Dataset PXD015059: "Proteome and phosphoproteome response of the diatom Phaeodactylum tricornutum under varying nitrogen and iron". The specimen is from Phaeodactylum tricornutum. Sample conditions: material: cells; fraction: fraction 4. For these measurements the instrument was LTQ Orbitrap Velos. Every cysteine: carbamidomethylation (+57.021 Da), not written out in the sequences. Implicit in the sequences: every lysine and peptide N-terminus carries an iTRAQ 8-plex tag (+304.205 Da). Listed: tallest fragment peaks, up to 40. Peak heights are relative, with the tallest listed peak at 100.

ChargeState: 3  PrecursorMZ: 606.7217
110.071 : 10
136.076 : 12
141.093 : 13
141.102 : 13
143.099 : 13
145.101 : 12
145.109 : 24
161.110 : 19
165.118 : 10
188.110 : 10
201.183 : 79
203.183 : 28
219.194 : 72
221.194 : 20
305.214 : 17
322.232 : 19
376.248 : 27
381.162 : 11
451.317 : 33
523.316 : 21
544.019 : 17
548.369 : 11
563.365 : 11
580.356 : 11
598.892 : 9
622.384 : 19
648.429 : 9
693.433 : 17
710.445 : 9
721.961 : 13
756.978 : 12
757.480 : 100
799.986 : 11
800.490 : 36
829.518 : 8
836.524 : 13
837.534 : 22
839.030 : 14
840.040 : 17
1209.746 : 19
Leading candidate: AFVAKLEK
Confidence in the match: 99%
Modifications: only the fixed ones
Molecular formula: C64[13C]21H144N19[15N]3O20
Theoretical neutral mass: 1817.1543 Da
Matched intensity: 20%
Bonds covered: 6 of 7
Explained peaks: 451.317 -> y1, 580.356 -> y2, 598.892 -> y5++, 648.429 -> y6++, 721.961 -> y7++, 376.248 -> b1, 523.316 -> b2, 622.384 -> b3, 563.365 -> b5++, 305.214 -> intact tag